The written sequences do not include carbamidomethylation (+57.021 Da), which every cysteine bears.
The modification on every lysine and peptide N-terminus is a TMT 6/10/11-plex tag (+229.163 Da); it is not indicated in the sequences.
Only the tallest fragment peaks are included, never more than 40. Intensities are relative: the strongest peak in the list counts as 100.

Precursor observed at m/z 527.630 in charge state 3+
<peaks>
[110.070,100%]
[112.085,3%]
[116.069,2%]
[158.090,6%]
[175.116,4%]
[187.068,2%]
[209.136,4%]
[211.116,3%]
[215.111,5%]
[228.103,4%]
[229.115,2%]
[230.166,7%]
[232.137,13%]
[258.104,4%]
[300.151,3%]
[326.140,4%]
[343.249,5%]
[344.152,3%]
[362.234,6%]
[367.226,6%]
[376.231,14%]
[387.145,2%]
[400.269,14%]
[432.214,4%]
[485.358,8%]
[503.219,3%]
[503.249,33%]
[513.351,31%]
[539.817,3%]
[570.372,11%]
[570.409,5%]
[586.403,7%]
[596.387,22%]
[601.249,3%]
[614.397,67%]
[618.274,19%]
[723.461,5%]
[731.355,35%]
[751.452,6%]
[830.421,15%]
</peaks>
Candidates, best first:
1. LGITHVLN[Deamidated]AAEGR - 99%
Mods: deamidation on N8; Chemical formula: C66[13C]4H118N19[15N]O21; Bond coverage: 11 of 12; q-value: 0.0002; Source protein: Dual specificity protein phosphatase 3 (Dusp3, Q9D7X3); Protein positions: 54-66; Precursor neutral mass: 1579.868 Da; Order taken from the database: A10-E11
Peak labels:
<peaks>
[110.070,100%] imm(H)
[112.085,3%] imm(R-17)
[116.069,2%] none
[158.090,6%] y1-17
[175.116,4%] y1
[187.068,2%] internal N[Deamidated]A
[209.136,4%] none
[211.116,3%] none
[215.111,5%] y2-17
[228.103,4%] none
[229.115,2%] internal LN[Deamidated]
[230.166,7%] whole tag
[232.137,13%] y2
[258.104,4%] internal N[Deamidated]AA
[300.151,3%] internal LN[Deamidated]A
[326.140,4%] none
[343.249,5%] b1
[344.152,3%] y3-17
[362.234,6%] none
[367.226,6%] b5-18^2
[376.231,14%] b5^2
[387.145,2%] internal N[Deamidated]AAE
[400.269,14%] b2
[432.214,4%] y4
[485.358,8%] a3
[503.219,3%] none
[503.249,33%] y5
[513.351,31%] b3
[539.817,3%] b8^2
[570.372,11%] none
[570.409,5%] none
[586.403,7%] a4
[596.387,22%] b4-18
[601.249,3%] y6-17
[614.397,67%] b4
[618.274,19%] y6
[723.461,5%] a5
[731.355,35%] y7
[751.452,6%] b5
[830.421,15%] y8
</peaks>

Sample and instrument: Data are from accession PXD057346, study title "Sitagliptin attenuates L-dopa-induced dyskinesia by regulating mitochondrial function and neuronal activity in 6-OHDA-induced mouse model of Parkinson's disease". organism=Mus musculus. Conditions of this sample: run type: fraction series; material: striatum; mixed conditions: vehicle + L-dopa and sitagliptin + L-dopa; fraction: fraction 05. Enzyme: trypsin. MS instrument: Orbitrap Exploris 240 | fragmentation: HCD.